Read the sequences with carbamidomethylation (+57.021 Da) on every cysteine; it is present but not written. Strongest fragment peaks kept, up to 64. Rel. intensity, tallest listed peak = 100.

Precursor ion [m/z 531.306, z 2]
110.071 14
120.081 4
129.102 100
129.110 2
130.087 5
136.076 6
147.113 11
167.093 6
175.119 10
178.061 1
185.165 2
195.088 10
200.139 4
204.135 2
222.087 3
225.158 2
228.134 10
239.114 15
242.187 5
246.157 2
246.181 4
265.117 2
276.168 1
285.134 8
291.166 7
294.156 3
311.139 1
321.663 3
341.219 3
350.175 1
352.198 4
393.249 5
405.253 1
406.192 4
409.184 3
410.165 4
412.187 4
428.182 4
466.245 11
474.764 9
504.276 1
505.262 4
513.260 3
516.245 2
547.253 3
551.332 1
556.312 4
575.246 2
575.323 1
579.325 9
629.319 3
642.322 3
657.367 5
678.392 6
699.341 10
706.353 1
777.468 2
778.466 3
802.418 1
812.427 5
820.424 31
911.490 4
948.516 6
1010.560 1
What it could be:
1. IKYTYFVK - very high, 99%
Mods: none; Calculated monoisotopic mass: 1060.5957 Da; Explained intensity: 54%; From protein: Peptidase M12B domain-containing protein (ADAMTS1, A0ABI7Y8T2); Residues: 839-846; Species: Felis catus; Residues the ladder does not order: none
Fragment ions: 147.113: y1, 246.181: y2, 393.249: y3, 556.312: y4, 657.367: y5, 820.424: y6, 948.516: y7, 474.764: y7 2+, 242.187: b2, 405.253: b3, 129.102: y1-H2O, 130.087: y1-NH3, 802.418: y6-H2O, 466.245: y7-NH3 2+, 225.158: b2-NH3, 412.187: TYF internal, 428.182: YTY internal, 575.246: YTYF internal, 120.081: immonium F, 136.076: immonium Y

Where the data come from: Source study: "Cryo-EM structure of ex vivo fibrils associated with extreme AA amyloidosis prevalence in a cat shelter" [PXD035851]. The sample comes from Felis catus. Experimental condition: strain: domestic short hair; material: kidney; health: AA amyloidosis with renal failure; setting: animal shelter. The peptides result from digestion with trypsin. Spectra were acquired by HCD fragmentation; the instrument was Q Exactive.